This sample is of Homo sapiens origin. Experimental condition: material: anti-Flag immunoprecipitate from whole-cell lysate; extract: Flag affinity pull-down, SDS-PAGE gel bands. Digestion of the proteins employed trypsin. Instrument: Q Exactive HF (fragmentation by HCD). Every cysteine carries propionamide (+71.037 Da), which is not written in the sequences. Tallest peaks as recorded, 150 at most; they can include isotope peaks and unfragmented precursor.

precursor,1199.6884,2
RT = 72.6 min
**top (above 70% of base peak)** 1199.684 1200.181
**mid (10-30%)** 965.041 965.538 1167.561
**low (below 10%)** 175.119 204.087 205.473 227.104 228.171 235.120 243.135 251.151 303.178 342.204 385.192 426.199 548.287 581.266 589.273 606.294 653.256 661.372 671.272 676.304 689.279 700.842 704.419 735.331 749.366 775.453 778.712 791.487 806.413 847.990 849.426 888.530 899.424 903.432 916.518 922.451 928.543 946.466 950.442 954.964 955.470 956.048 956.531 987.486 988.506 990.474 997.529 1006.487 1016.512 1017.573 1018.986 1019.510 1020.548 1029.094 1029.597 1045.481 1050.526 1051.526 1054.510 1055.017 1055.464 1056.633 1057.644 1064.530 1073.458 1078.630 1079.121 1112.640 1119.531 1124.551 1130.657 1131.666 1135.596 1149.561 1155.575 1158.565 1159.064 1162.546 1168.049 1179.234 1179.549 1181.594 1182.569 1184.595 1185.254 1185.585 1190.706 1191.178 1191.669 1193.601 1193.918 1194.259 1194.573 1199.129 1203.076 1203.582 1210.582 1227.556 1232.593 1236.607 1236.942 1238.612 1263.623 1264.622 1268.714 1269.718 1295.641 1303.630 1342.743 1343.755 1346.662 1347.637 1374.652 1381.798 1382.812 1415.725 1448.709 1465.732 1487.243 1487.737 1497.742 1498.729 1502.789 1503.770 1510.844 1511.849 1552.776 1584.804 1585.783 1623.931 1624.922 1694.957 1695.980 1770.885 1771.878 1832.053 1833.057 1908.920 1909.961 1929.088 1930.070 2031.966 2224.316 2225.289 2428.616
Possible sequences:
- LEVKPHALELPDKHSLAFVVR: 0.99
Molecular formula: C111H180N30O29 | Theoretical neutral mass: 2397.3532 Da | Mass error: +3.7 ppm | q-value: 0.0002 | Taxon: Homo sapiens | Neutral mass: 2397.362 Da
Fragment annotation:
ion	m/z
y1	175.119
y7	791.487
y8	928.543
y9	1056.633
y11	1268.714
y12	1381.798
y13	1510.844
y14	1623.931
y15	1694.957
y15++	847.990
y16	1832.053
y16++	916.518
y17	1929.088
y17++	965.041
y18++	1029.094
y19++	1078.630
b2	243.135
b3	342.204
b6	704.419
b7	775.453
b8	888.530
b9	1017.573
b10	1130.657
b12	1342.743
b20++	1112.640
y17-H2O++	956.048
y17-NH3++	956.531
parent-H2O++	1190.706
parent-NH3++	1191.178
parent++	1199.684
int(VK)	228.171
int(PH)	235.120
int(PHALE)	548.287
int(PHALEL)	661.372
y17++ isotope	965.538
y18++ isotope	1029.597
y9 isotope	1057.644
b10 isotope	1131.666
parent++ isotope	1200.181
y11 isotope	1269.718
b12 isotope	1343.755
y12 isotope	1382.812
y13 isotope	1511.849
y14 isotope	1624.922
y16 isotope	1833.057